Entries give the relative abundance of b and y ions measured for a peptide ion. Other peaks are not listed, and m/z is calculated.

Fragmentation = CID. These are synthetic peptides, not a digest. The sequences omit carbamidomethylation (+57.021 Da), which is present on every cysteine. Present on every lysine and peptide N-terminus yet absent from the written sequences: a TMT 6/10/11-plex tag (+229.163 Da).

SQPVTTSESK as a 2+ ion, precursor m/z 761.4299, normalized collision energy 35
317.202 150 b1
376.276 120 y1
445.261 380 b2
463.308 200 y2
490.777 10 y7 2+
539.303 10 y8 2+
542.314 50 b3
592.350 90 y3
603.332 170 y9 2+
641.382 210 b4
679.382 130 y4
742.430 250 b5
780.430 120 y5
843.477 50 b6
881.478 230 y6
930.509 10 b7
980.546 60 y7
1059.552 230 b8
1077.599 999 y8
1146.584 40 b9
1205.657 60 y9

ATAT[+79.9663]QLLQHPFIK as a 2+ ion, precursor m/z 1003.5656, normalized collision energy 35
301.207 30 b1
376.276 380 y1
402.255 50 b2
473.292 130 b3
489.360 110 y2
499.803 30 y6 2+
556.345 260 y7 2+
612.887 50 y8 2+
636.428 130 y3
637.329 30 b9 2+
654.306 40 b4
676.916 30 y9 2+
685.855 120 b10 2+
733.481 609 y4
759.389 230 b11 2+
767.423 90 y10 2+
782.365 90 b5
802.942 60 y11 2+
815.931 999 b12 2+
853.466 100 y12 2+
870.540 450 y5
895.449 190 b6
1008.533 40 b7
1111.682 230 y7
1136.591 190 b8
1224.767 90 y8
1273.650 170 b9
1352.825 140 y9
1370.703 20 b10
1517.771 40 b11
1533.839 60 y10
1630.856 140 b12
1705.924 20 y12

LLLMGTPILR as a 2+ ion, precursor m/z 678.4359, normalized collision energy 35
288.203 20 y2
343.254 500 b1
456.338 539 b2
498.340 150 y4
569.422 579 b3
599.388 60 y5
656.409 999 y6
700.463 250 b4
757.484 130 b5
787.449 529 y7
858.532 430 b6
900.534 579 y8
1013.618 669 y9
1068.669 190 b8
1181.753 150 b9

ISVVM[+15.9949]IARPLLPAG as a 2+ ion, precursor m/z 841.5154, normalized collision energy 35
343.254 67 b1
529.355 133 b3
628.423 133 b4
719.954 266 b11 2+
723.451 67 y7
768.481 67 b12 2+
775.459 67 b5
794.488 200 y8
803.999 999 b13 2+
907.572 67 y9
1153.676 67 y11
1339.777 67 y13
1438.902 67 b11

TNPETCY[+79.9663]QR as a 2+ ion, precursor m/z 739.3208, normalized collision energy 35
303.178 60 y2
331.218 200 b1
353.623 10 y4 2+
445.261 659 b2
468.668 20 y6 2+
517.194 40 y7 2+
542.314 60 b3
546.207 60 y3
574.216 30 y8 2+
671.356 519 b4
706.238 440 y4
772.404 170 b5
807.286 440 y5
932.435 100 b6
936.328 70 y6
1033.381 999 y7
1147.424 170 y8
1175.464 80 b7
1303.523 230 b8

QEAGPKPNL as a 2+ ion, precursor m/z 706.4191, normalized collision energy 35
343.198 40 y3
358.229 200 b1
487.271 370 b2
535.324 999 b6 2+
558.308 240 b3
583.850 80 b7 2+
615.330 160 b4
640.872 789 b8 2+
700.456 10 y4
712.383 40 b5
797.508 150 y5
854.530 290 y6
925.567 320 y7
1054.609 180 y8
1069.641 120 b6
1166.693 10 b7

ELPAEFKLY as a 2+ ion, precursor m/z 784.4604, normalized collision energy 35
359.213 490 b1
472.297 470 b2
548.816 10 y7 2+
569.350 30 b3
605.358 20 y8 2+
637.381 579 b7 2+
640.387 50 b4
652.423 80 y3
693.924 450 b8 2+
769.429 170 b5
799.492 210 y4
916.498 90 b6
928.534 70 y5
999.571 50 y6
1096.624 999 y7
1209.708 220 y8

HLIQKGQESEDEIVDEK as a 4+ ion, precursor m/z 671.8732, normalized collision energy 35
310.676 11 y3 2+
360.210 55 y4 2+
376.276 133 y1
416.753 11 y5 2+
505.318 144 y2
536.975 22 b10 3+
603.309 22 y8 2+
620.345 411 y3
632.401 11 b7 2+
646.825 133 y9 2+
655.346 11 y13 3+
689.049 999 b14 3+
696.922 11 b8 2+
719.414 222 y4
721.456 22 b4
727.391 522 b15 3+
770.406 511 b16 3+
804.959 22 b10 2+
832.498 22 y5
862.473 22 b11 2+
926.994 189 b12 2+
983.536 322 b13 2+
1033.070 55 b14 2+